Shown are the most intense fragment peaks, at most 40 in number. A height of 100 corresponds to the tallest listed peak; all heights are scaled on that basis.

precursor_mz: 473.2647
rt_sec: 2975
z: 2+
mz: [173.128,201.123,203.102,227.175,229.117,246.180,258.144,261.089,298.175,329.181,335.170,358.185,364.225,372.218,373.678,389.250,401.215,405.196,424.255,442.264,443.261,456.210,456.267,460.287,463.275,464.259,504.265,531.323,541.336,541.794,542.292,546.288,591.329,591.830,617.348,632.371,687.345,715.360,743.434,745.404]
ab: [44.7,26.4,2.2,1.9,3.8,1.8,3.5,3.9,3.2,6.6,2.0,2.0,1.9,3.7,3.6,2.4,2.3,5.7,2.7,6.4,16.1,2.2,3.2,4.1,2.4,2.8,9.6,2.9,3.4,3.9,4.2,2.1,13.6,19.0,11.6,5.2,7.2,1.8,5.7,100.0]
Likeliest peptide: SIGALVEEK [99%]
PTMs: none; Elemental formula: C41H72N10O15; Theoretical neutral mass: 944.5179 Da; Error: -3.2 ppm; Explained intensity: 65%; Bonds covered: 5 of 8; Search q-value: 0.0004; Measured neutral mass: 944.515 Da; Order taken from the database: S1-I2, E7-K9
Assignments:
173.13,a2
201.12,b2
229.12,internal-VE
258.14,b3
329.18,b4
405.20,y3
424.26,b5-H2O
442.26,b5
464.26,p-H2O 2+
504.27,y4
541.34,b6
617.35,y5
745.40,y7

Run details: The peptides result from digestion with trypsin. Fragment spectra were generated by CID and measured on LTQ Orbitrap Velos.